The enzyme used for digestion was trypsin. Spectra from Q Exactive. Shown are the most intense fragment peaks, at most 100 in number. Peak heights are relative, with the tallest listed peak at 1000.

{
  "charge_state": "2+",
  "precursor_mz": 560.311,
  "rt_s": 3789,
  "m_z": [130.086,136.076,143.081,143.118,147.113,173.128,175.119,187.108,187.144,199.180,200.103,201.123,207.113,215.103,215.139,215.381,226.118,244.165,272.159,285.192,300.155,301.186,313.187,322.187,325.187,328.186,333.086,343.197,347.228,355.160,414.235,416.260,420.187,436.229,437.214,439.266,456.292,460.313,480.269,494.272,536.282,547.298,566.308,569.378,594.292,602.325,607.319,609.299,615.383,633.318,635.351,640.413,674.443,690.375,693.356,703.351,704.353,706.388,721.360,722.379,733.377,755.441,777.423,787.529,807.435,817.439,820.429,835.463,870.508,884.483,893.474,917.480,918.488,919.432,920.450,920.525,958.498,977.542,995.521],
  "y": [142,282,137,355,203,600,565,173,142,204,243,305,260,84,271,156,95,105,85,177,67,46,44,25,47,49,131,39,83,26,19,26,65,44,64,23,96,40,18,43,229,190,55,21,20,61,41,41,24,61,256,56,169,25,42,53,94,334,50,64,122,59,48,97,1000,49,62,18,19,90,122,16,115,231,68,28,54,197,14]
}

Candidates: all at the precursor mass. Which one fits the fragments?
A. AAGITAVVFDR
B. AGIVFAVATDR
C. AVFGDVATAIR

Option A: AAGITAVVFDR. b and y ions that find a matching peak: 12 for A, 1 for B and 1 for C.

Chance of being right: 99%
Fragment assignments:
143.081	b2
175.119	y1
200.103	b3
272.159	int(GIT)
285.192	a4
313.187	b4
343.197	int(AGIT)
414.235	b5
420.187	y3-17
437.214	y3
480.269	y9-18^2
536.282	y4
635.351	y5
706.388	y6
807.435	y7
920.525	y8
977.542	y9